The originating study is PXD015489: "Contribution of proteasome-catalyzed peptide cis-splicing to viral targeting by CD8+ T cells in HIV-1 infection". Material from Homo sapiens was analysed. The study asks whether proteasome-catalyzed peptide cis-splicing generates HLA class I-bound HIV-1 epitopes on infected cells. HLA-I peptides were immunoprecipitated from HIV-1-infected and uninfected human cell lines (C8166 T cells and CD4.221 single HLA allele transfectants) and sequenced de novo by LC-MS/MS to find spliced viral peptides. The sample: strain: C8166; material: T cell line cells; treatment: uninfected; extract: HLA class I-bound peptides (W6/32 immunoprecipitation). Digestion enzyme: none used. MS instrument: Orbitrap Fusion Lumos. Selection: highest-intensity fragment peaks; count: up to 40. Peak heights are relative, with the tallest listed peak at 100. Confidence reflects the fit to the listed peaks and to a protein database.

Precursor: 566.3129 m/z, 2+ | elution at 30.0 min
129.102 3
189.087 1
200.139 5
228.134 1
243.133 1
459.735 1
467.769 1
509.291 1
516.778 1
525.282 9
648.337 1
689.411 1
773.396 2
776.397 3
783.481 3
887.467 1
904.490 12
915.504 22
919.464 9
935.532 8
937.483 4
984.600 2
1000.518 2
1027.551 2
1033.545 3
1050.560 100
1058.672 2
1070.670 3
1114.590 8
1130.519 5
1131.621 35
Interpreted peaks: 200.139 [a(2)] | 228.134 [b(2)] | 243.133 [y(2)-H2O] | 509.291 [y(8)²⁺] | 648.337 [y(5)] | 776.397 [y(6)] | 887.467 [y(7)-NH3] | 904.490 [y(7)] | 1000.518 [b(8)] | 1131.621 [prec]
Peptide call: NIKQKMQEL (probable, 90%)
Calculated mass: 1130.6118 Da
Precursor mass error: -0.5 ppm
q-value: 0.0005
From protein: Anillin (ANLN, Q9NQW6)
Protein positions: 715-723
Protein's organism: Homo sapiens
Precursor neutral mass: 1130.611 Da